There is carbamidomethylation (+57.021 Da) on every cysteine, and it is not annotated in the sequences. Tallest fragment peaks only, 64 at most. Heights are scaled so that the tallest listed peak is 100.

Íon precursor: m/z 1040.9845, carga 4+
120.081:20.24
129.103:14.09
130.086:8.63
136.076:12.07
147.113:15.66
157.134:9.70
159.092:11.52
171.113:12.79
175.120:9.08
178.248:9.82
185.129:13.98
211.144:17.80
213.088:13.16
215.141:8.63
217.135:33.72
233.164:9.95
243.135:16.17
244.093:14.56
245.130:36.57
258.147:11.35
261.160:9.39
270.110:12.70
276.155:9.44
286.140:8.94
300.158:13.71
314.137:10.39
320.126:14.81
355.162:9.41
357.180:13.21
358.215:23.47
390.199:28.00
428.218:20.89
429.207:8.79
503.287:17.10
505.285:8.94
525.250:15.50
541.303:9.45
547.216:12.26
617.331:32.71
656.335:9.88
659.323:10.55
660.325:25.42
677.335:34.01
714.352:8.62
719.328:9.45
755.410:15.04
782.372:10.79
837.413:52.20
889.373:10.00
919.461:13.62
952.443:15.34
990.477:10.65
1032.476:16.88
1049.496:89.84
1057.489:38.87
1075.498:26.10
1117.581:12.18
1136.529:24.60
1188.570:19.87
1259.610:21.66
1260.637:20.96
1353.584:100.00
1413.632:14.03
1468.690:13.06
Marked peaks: 147.113 y(1) +K | 276.155 y(2) +E | 390.199 y(3) +N | 503.287 y(4) +I | 617.331 y(5) +N | 837.413 y(7) +GY | 952.443 y(8) +D | 1049.496 y(9) +P | 525.250 y(9) 2+ | 1136.529 y(10) +S | 1353.584 y(12) +GC | 185.129 b(2) +IA | 541.303 b(6) | 656.335 b(7) +N[Deamidated] | 1075.498 b(12) | 1188.570 b(13) +L | 1259.610 b(14) +A | 129.103 y(1)-H2O | 130.086 y(1)-NH3 | 258.147 y(2)-H2O | 300.158 y(5)-H2O 2+ | 1032.476 y(9)-NH3 | 782.372 b(9)-H2O | 1057.489 b(12)-H2O | 157.134 a(2) | 171.113 internal IG | 213.088 internal PD | 215.141 internal TI | 217.135 internal PF-CO | 233.164 internal FL-CO | 243.135 internal LE | 244.093 internal NE | 245.130 internal PF | 261.160 internal FL | 270.110 internal PDG | 286.140 internal LDG | 320.126 internal FGD | 357.180 internal INE | 358.215 internal PFL | 505.285 internal PFLF | 547.216 internal PDGYN | 677.335 internal PFLFGD | 120.081 imm. F | 136.076 imm. Y
Possible peptides:
1) IALDGAN[Deamidated]GSTSSLAPFLFGDLEADTETIGCSPDGYNINEK (good)
Mods: deamidation on N7; Theoretical neutral mass: 4159.9056 Da; Mass error: +0.8 ppm; Explained intensity: 78%

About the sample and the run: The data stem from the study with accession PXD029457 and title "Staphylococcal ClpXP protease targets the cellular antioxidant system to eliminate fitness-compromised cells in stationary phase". Taxon: Staphylococcus aureus. Digested with trypsin. Spectra from Orbitrap Fusion Lumos.